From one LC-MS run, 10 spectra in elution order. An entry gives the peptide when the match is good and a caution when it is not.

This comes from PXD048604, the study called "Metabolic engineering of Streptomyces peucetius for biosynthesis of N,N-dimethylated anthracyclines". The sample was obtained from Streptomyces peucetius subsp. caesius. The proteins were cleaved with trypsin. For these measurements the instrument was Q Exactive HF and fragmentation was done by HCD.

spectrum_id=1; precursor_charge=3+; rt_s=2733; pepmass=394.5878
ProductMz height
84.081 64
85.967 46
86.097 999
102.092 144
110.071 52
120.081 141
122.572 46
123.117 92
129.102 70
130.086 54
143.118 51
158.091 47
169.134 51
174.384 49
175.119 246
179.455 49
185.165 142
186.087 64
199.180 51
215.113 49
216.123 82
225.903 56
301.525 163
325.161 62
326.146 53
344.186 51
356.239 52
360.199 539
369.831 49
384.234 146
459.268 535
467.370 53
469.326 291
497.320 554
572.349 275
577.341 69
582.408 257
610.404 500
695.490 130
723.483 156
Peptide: [+57.0215]-RGLLILVGQR
Estimated confidence: 60%
Fragment ions:
immonium L/I	86.10
y1-NH3+	158.09
y1+	175.12
internal GQ	186.09
a3+	356.24
y3+	360.20
b3+	384.23
y4+	459.27
a4+	469.33
b4+	497.32
y5+	572.35
a5+	582.41
b5+	610.40
a6+	695.49
b6+	723.48

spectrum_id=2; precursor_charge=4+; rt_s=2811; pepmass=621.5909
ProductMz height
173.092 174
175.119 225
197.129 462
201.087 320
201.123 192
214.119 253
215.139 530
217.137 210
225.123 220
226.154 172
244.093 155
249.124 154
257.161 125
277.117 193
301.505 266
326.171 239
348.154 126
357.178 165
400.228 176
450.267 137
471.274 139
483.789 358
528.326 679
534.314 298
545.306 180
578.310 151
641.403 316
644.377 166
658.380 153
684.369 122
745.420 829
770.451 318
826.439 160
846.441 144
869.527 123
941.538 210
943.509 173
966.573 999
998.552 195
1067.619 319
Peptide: AAAAQKN[+0.9840]GLFEAEITPVEIPQRK picked at isotope +1
Estimated confidence: 85%
Also possible: AAAAQ[+0.9840]KNGLFEAEITPVEIPQRK picked at isotope +1 (prob. 5%)
Fragment ions under the best match:
b3+	214.12
internal PVE	326.17
internal FEA	348.15
b8++	357.18
y8++	483.79
y4+	528.33
y9++	534.31
y5+	641.40
y6+	770.45
b9+	826.44
y7+	869.53
y8+	966.57
y9+	1067.62

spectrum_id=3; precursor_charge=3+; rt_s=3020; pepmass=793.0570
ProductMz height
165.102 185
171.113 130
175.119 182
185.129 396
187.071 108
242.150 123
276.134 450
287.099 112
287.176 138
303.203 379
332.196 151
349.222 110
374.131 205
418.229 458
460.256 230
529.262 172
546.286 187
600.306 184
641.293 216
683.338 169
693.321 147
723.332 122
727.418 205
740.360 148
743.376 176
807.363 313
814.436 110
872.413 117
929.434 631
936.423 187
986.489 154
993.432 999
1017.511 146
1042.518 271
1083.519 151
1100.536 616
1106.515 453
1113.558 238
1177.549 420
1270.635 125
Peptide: IAFQGPLSGDNVALGENM[+15.9949]QN[+0.9840]GVK picked at isotope +1
Estimated confidence: 75%
Fragment ions:
internal VA	171.11
b2+	185.13
internal GE	187.07
internal ALG	242.15
internal FQ	276.13
internal GDN	287.10
y3+	303.20
b3+	332.20
internal SGDN	374.13
y4+	418.23
b4+	460.26
y5-NH3+	529.26
y5+	546.29
y6+	693.32
b7+	727.42
y7+	807.36
b8+	814.44
y8-CH4SO+	872.41
y9-CH4SO+	929.43
y8+	936.42
b10+	986.49
y9+	993.43
y10-CH4SO+	1042.52
b11-NH3+	1083.52
b11+	1100.54
y10+	1106.52
y11-CH4SO+	1113.56
y11+	1177.55
b13+	1270.64

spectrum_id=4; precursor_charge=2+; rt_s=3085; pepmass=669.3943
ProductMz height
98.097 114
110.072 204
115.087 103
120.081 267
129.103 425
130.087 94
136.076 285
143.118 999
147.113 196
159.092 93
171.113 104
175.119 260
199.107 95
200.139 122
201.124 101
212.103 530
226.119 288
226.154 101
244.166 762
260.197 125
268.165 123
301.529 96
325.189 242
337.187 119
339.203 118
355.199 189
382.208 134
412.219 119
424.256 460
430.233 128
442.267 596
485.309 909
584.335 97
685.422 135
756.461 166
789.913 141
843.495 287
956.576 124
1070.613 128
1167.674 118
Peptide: [+57.0215]-LPNISASIPQLK
Estimated confidence: 85%
Fragment ions:
y1-H2O+	129.10
y1-NH3+	130.09
a1+	143.12
y1+	147.11
b1+	171.11
y2+	260.20
b2+	268.17
internal PNI	325.19
internal IPQ	339.20
b3+	382.21
internal PNIS	412.22
y4+	485.31
y11++	584.34
y6+	685.42
y7+	756.46
y8+	843.50
y9+	956.58
y10+	1070.61
y11+	1167.67

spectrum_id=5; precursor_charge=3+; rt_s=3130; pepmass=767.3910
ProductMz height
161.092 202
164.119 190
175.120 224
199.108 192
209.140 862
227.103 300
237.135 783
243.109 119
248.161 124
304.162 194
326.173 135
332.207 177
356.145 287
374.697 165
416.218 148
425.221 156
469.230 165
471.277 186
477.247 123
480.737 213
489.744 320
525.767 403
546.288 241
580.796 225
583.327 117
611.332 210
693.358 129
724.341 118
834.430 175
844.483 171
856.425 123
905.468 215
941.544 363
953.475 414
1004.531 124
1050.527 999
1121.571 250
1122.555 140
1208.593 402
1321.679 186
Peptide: HVLGGFHTELSAPPYFIEER picked at isotope +1
Estimated confidence: 99%
Fragment ions:
y1+	175.12
a2+	209.14
b2+	237.14
y2+	304.16
b3-H2O+	332.21
b7++	374.70
b8-H2O++	416.22
b8++	425.22
b9-H2O++	480.74
b9++	489.74
y8++	525.77
y4+	546.29
b11-H2O++	580.80
b6+	611.33
y5+	693.36
y6+	856.43
y7+	953.48
y8+	1050.53
y9+	1121.57
y10+	1208.59
y11+	1321.68

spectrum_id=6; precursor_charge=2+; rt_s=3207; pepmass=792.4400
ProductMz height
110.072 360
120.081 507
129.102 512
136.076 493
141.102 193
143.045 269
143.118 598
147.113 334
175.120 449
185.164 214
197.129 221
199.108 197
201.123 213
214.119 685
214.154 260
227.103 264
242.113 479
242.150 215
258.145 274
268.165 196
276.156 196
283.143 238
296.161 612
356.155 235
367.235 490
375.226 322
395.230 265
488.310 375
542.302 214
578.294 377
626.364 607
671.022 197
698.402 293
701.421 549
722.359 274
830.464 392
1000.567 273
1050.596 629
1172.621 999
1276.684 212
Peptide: QIAVN[+0.9840]GGLEGGVIVEK
Estimated confidence: 90%
Fragment ions:
y1-H2O+	129.10
y1+	147.11
internal GGV	214.12
a2+	214.15
b2+	242.15
y2-H2O+	258.15
y2+	276.16
b3-NH3+	296.16
y3+	375.23
b4-NH3+	395.23
y4+	488.31
y12-NH3++	578.29
y7+	701.42
y8+	830.46
y10+	1000.57
y12+	1172.62

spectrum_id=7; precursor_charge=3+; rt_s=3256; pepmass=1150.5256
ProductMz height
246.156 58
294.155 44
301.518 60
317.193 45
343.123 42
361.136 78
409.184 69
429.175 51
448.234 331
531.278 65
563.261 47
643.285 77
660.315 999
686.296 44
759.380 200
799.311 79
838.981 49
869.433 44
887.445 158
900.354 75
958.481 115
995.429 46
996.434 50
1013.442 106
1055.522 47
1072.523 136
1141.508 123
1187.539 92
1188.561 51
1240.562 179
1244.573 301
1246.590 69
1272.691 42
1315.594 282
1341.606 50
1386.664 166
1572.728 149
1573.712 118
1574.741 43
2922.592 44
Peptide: GHVDC[+57.0215]TETLQVTGSDYIWAAGDNAQVPDMAAR picked at isotope +1
Estimated confidence: 99%
Fragment ions:
y2+	246.16
b3+	294.16
y3+	317.19
internal TGSD	361.14
b4+	409.18
internal DNAQ	429.18
y4+	448.23
y5+	563.26
y6-NH3+	643.29
y6+	660.32
y7+	759.38
b7+	799.31
y8-H2O+	869.43
y8+	887.45
b8+	900.35
y9+	958.48
b9-H2O+	995.43
b9-H2O+ M+1	996.43
b9+	1013.44
y10+	1072.52
b10+	1141.51
y11+	1187.54
b11+	1240.56
y12+	1244.57
y13+	1315.59
b12+	1341.61
y14+	1386.66
y15+	1572.73

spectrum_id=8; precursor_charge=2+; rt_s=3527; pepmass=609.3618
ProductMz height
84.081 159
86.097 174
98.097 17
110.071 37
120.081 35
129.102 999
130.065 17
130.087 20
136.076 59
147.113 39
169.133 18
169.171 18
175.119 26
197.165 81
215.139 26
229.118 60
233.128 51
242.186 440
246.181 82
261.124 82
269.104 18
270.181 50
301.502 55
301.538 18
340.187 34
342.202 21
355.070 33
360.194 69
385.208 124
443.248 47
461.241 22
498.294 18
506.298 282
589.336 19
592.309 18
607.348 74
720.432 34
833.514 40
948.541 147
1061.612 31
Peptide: [+57.0215]-VIDLLTPYVK
Estimated confidence: 75%
Fragment ions:
immonium K-NH3	84.08
immonium L/I	86.10
a1+	129.10
y1-NH3+	130.09
immonium Y	136.08
y1+	147.11
internal LT	215.14
internal ID	229.12
internal PY-CO	233.13
a2+	242.19
y2+	246.18
internal PY	261.12
b2+	270.18
internal IDL	342.20
internal PYV	360.19
b3+	385.21
internal DLLT	443.25
internal TPYV	461.24
b4+	498.29
y4+	506.30
y5-H2O+	589.34
y5+	607.35
y6+	720.43
y7+	833.51
y8+	948.54

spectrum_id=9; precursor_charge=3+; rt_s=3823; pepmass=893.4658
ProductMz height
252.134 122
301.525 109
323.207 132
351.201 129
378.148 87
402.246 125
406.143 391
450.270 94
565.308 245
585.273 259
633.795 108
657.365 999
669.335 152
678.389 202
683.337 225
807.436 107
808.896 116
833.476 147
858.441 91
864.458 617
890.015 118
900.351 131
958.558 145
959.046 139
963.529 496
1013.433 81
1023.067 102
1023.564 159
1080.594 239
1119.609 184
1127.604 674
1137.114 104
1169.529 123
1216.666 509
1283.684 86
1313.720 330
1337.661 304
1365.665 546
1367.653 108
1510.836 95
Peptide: C[+39.9949]YVLDEHLRPVPPGVVGELYVAGR
Estimated confidence: 70%
Fragment ions:
internal PPG	252.13
internal VPPG	351.20
a3+	378.15
y4+	402.25
b3+	406.14
internal PPGVV	450.27
y5+	565.31
b9++	585.27
b10++	633.80
y13++	657.37
y6+	678.39
b11++	683.34
y7+	807.44
b14++	808.90
y16++	833.48
b15++	858.44
y8+	864.46
y17++	890.02
b7+	900.35
y18++	958.56
y9+	963.53
b8+	1013.43
y19++	1023.07
y19++ M+1	1023.56
y20++	1080.59
y11+	1119.61
y21++	1137.11
b9+	1169.53
y12+	1216.67
y13+	1313.72
a11+	1337.66
b11+	1365.67

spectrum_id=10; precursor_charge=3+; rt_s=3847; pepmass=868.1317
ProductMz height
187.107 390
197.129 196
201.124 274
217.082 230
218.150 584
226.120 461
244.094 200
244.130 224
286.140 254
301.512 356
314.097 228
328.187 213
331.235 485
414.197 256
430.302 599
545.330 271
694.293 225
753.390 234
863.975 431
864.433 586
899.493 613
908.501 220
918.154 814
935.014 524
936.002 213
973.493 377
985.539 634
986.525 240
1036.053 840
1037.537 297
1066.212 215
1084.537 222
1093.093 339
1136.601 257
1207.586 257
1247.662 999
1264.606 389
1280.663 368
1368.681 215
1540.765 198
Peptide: VGSSSLTTAAGGLDADRVDALVDVLAK picked at isotope +1
Estimated confidence: 90%
Fragment ions:
y2-NH3+	201.12
y2+	218.15
b3-H2O+	226.12
b3+	244.13
internal GLD	286.14
internal LVD	328.19
y3+	331.24
y4+	430.30
y5+	545.33
y17++	863.98
y18++	899.49
y19++	935.01
y20++	985.54
y21++	1036.05